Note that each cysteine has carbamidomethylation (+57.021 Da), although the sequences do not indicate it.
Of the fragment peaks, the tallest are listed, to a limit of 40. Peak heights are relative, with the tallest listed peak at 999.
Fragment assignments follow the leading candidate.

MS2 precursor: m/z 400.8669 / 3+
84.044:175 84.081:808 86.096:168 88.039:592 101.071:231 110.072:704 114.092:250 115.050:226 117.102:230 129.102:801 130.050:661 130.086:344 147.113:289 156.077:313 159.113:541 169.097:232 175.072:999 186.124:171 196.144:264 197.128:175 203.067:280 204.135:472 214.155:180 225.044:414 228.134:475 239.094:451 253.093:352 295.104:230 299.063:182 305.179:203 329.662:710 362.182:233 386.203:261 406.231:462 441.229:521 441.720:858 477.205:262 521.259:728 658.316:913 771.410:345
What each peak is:
* 84.04 = Imm-Q-NH3
* 84.08 = Imm-K-NH3
* 86.10 = Imm-L/I
* 88.04 = a1
* 101.07 = Imm-Q
* 110.07 = Imm-H
* 129.10 = y1-H2O
* 130.09 = y1-NH3
* 147.11 = y1
* 175.07 = a2
* 186.12 = y2-H2O
* 203.07 = b2
* 204.14 = y2
* 228.13 = internal VQ
* 253.09 = internal HD
* 305.18 = y3
* 329.66 = y6 2+
* 386.20 = y7 2+
* 406.23 = y4
* 441.23 = y8-H2O 2+
* 441.72 = y8-NH3 2+
* 521.26 = y5
* 658.32 = y6
Top hit: DSVQIHDTTGK (prob. 99%)
Chemical formula: C49H81N15O20; Calculated monoisotopic mass: 1199.5782 Da; Precursor error: +0.5 ppm; Backbone bonds with an ion: 8 of 10; From protein: Fibrinogen gamma chain (Fgg, Q8VCM7); Organism: Mus musculus; Measured neutral mass: 1199.579 Da; Residues whose order the peaks leave open: D1-S2, V3-Q4

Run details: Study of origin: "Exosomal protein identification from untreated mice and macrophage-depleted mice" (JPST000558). The analysed material came from Mus musculus. Peptides were produced with trypsin as the protease. Recorded on Q Exactive.